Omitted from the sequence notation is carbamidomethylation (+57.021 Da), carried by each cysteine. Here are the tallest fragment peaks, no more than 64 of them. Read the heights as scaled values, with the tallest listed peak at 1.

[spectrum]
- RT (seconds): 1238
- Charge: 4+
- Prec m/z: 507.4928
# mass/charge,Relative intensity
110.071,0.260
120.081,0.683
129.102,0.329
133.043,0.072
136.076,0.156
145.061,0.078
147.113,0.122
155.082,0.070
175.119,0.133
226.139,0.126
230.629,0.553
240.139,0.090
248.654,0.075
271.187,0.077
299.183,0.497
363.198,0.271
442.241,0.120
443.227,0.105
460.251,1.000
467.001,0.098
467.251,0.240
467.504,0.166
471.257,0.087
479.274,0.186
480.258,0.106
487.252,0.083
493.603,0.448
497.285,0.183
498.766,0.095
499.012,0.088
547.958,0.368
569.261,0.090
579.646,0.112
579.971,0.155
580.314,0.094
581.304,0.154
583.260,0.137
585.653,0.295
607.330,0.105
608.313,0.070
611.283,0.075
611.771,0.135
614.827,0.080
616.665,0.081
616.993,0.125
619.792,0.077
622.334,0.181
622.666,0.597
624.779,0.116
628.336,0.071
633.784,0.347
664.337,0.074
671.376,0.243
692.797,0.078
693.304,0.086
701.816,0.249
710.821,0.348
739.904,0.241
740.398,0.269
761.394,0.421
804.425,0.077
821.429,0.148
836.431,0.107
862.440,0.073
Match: RAAPTQDQCHTPGFPTSR (99%)
Elemental formula: C84H131N29O28S; Mass error: -0.9 ppm; Precursor neutral mass: 2025.942 Da; Stretches of unproven order: R1-A3, P4-T5, D7-H10, T16-S17
Fragment matches:
y4+	460.251
immonium F	120.081
y4++	230.629
b3+	299.183
y7+	761.394
b13++	710.821
b11++	633.784
y3+	363.198
immonium H	110.071
y12++	701.816
b5-H2O+	479.274
b5+	497.285
b10++	583.260
y1+	175.119
y4-H2O+	442.241
b11-H2O++	624.779
b5-NH3+	480.258
y4-NH3+	443.227
b5-H2O++	240.139
y12-NH3++	693.304
a3+	271.187
y6+	664.337
y8+	862.440
immonium C(cam)	133.043
internal-PG	155.082
b6-NH3+	608.313

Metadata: Ion dissociation was performed by HCD. Material: synthetic peptides.